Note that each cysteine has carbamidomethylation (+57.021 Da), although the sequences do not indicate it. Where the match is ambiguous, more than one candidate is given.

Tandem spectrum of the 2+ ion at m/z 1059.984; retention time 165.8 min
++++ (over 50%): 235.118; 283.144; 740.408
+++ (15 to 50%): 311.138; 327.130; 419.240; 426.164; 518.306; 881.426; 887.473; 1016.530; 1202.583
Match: YFDDQTFWEFPHLAVGF - 90%
PTMs: none
Elemental formula: C105H131N21O27
Calculated mass: 2117.9523 Da
Intensity explained: 88%
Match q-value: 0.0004
Precursor neutral mass: 2117.953 Da
Order taken from the database: Y1-F2, D4-F7, W8-E9, P11-F17
Marked peaks: int PH 235.118; a2 283.144; b2 311.138; int PHLA 419.240; b3 426.164; int PHLAV 518.306; y7 740.408; y8 887.473; y10 1202.583

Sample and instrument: Protein digestion was performed with trypsin. These spectra were measured on Q Exactive Plus.